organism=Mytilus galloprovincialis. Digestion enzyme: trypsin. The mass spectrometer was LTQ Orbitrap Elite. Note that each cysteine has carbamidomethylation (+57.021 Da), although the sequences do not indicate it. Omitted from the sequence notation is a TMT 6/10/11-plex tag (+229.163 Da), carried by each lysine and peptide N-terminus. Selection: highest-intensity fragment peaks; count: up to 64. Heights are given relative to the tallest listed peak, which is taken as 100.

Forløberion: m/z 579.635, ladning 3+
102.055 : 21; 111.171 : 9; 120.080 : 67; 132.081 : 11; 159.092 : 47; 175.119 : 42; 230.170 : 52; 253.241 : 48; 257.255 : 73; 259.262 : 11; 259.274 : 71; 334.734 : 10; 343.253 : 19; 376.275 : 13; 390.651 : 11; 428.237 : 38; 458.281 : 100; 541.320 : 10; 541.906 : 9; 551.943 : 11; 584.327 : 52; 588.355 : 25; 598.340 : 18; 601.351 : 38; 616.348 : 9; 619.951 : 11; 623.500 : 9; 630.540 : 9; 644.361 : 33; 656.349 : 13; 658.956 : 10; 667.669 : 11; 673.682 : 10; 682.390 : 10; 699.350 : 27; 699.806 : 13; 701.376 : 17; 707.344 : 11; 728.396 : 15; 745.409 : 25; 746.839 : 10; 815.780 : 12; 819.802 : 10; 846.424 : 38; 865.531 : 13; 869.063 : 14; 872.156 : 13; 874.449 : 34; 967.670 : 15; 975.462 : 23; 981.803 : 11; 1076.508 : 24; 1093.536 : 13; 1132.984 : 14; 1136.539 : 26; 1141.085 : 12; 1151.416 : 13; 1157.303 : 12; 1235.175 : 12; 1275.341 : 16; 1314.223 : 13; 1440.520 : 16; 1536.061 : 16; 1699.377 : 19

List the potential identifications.
IDWTEFDGVNRR (prob. 99%)

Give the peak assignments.
102.055 imm. E; 120.080 imm. F; 159.092 imm. W; 175.119 y1; 230.170 tag ion; 343.253 b1; 428.237 y3-NH3; 458.281 b2; 584.327 y5-NH3; 601.351 y5; 644.361 b3; 699.350 y6-NH3; 745.409 b4; 846.424 y7-NH3; 874.449 b5; 975.462 y8-NH3; 1076.508 y9-NH3; 1093.536 y9; 1136.539 b7